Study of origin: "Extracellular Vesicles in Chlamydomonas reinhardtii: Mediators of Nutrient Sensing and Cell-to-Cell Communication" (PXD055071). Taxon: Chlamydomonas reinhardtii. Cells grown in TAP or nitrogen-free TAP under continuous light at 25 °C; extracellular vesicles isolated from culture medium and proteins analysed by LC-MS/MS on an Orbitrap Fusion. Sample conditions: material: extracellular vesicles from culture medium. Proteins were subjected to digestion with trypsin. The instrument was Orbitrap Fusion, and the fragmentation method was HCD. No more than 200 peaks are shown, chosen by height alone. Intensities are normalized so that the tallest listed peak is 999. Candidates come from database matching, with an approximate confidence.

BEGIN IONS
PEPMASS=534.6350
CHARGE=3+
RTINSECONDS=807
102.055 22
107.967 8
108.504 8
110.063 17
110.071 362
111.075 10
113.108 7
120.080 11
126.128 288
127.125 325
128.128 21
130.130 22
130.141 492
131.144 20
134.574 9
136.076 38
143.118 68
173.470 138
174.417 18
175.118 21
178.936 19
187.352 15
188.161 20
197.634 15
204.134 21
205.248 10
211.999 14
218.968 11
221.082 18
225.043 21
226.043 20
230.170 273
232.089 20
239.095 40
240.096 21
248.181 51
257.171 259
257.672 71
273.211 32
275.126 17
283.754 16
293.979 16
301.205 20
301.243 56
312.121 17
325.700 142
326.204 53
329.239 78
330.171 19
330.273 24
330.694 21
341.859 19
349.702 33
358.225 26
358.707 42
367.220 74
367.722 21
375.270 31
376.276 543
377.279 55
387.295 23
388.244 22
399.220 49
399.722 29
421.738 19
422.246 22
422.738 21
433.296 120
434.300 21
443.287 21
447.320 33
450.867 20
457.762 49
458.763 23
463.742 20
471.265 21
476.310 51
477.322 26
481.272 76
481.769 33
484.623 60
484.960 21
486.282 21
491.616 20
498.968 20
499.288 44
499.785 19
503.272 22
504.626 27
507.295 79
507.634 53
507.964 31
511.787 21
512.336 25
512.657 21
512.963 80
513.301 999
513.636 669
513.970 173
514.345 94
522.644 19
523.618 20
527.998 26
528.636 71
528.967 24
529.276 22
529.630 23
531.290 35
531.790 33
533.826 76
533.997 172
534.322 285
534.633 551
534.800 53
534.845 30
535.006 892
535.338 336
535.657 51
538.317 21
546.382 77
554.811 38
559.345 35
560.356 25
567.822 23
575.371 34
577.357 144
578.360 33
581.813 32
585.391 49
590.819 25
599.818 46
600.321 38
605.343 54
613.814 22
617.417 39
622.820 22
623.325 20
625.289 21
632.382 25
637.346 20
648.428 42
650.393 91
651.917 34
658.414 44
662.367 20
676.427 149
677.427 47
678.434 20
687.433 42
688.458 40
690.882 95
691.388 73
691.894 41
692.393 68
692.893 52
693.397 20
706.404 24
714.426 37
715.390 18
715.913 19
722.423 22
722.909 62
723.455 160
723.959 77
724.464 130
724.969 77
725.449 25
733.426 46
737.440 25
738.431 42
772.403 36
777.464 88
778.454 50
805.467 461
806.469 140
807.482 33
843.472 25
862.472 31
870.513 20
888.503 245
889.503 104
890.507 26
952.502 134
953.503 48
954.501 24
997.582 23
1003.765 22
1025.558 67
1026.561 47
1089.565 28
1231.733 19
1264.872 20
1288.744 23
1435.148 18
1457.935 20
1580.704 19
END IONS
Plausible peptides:
- [TMT6plex]-VFTVEM[Oxidation]HHK[TMT6plex], 99%
Formula: C67[13C]8H118N16[15N]2O18S; Calculated monoisotopic mass: 1600.8801 Da; Cleavages seen: 8 of 8; Observed mass: 1600.883 Da
Annotation:
| m/z | ion |
|---|---|
| 376.276 | y1 +K[TMT6plex] |
| 257.171 | y2^2+ +H |
| 650.393 | y3 +H |
| 325.700 | y3^2+ |
| 399.220 | y4^2+ +M[Oxidation] |
| 463.742 | y5^2+ +E |
| 329.239 | b1 +[TMT6plex]-V |
| 476.310 | b2 +F |
| 577.357 | b3 +T |
| 676.427 | b4 +V |
| 805.467 | b5 +E |
| 952.502 | b6 +M[Oxidation] |
| 1089.565 | b7 +H |
| 613.814 | b8^2+ +H |
| 632.382 | y3-H2O |
| 367.220 | y4-CH4SO^2+ |
| 862.472 | y5-CH4SO |
| 559.345 | b3-H2O |
| 658.414 | b4-H2O |
| 888.503 | b6-CH4SO |
| 1025.558 | b7-CH4SO |
| 301.243 | a1 |
| 648.428 | a4 |
| 513.301 | prec-CH4SO^3+ |
| 528.636 | prec-H2O^3+ |
| 534.633 | prec^3+ |
| 102.055 | Imm-E |
| 110.071 | Imm-H |
| 120.080 | Imm-F |
| 230.170 | intact tag |
| 126.128 | reporter ion |
| 127.125 | reporter ion |
| 128.128 | reporter ion |
| 130.130 | reporter ion |
| 130.141 | reporter ion |
| 131.144 | reporter ion |
| 111.075 | Imm-H isotope |
| 257.672 | y2^2+ isotope |
| 326.204 | y3^2+ isotope |
| 367.722 | y4-CH4SO^2+ isotope |
| 377.279 | y1 isotope |
| 399.722 | y4^2+ isotope |
| 513.636 | prec-CH4SO^3+ isotope |
| 513.970 | prec-CH4SO^3+ 2nd isotope |
| 528.967 | prec-H2O^3+ isotope |
| 578.360 | b3 isotope |
| 677.427 | b4 isotope |
| 678.434 | b4 2nd isotope |
| 806.469 | b5 isotope |
| 889.503 | b6-CH4SO isotope |
| 890.507 | b6-CH4SO 2nd isotope |
| 953.503 | b6 isotope |
| 954.501 | b6 2nd isotope |
| 1026.561 | b7-CH4SO isotope |